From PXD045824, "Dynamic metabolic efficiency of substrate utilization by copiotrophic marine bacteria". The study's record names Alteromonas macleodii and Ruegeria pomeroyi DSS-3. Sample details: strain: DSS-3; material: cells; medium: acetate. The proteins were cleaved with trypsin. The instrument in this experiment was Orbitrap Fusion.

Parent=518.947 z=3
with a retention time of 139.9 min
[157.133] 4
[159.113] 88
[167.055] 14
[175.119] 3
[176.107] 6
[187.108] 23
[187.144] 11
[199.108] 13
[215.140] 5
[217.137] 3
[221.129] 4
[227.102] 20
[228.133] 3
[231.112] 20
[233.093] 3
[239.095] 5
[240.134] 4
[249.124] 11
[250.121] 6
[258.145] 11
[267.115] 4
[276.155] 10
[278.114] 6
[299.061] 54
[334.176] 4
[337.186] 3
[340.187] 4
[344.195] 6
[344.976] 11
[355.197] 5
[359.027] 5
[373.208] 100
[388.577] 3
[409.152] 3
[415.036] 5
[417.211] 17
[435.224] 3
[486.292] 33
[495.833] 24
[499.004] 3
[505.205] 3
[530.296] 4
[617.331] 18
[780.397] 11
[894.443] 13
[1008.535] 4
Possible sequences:
1) SVFTLLNYMLPEK (0.99)
Chemical formula: C73H115N15O20S | Monoisotopic mass: 1553.8164 Da | Explained intensity: 73% | Backbone bonds with an ion: 9 of 12 | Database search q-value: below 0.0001 | Protein match: Phosphoenolpyruvate carboxykinase (ATP) (pckA, Q5LVJ2) | Residues: 201-213 | Precursor neutral mass: 1553.819 Da | Residues whose order the peaks leave open: S1-V2, E12-K13
Explained peaks:
[157.133] 4 (none)
[159.113] 88 (a_2)
[167.055] 14 (none)
[175.119] 3 (none)
[176.107] 6 (none)
[187.108] 23 (b_2)
[187.144] 11 (int TL-CO)
[199.108] 13 (int PE-CO)
[215.140] 5 (int TL)
[217.137] 3 (none)
[221.129] 4 (int FT-CO)
[227.102] 20 (int PE)
[228.133] 3 (int LN)
[231.112] 20 (int FT-H2O)
[233.093] 3 (none)
[239.095] 5 (none)
[240.134] 4 (none)
[249.124] 11 (int FT)
[250.121] 6 (int NY-CO)
[258.145] 11 (y_2-H2O)
[267.115] 4 (none)
[276.155] 10 (y_2)
[278.114] 6 (int NY)
[299.061] 54 (none)
[334.176] 4 (b_3)
[337.186] 3 (none)
[340.187] 4 (int LPE)
[344.195] 6 (none)
[344.976] 11 (none)
[355.197] 5 (y_3-H2O)
[359.027] 5 (none)
[373.208] 100 (y_3)
[388.577] 3 (none)
[409.152] 3 (int NYM)
[415.036] 5 (none)
[417.211] 17 (b_4-H2O)
[435.224] 3 (b_4)
[486.292] 33 (y_4)
[495.833] 24 (none)
[499.004] 3 (none)
[505.205] 3 (none)
[530.296] 4 (b_5-H2O)
[617.331] 18 (y_5)
[780.397] 11 (y_6)
[894.443] 13 (y_7)
[1008.535] 4 (none)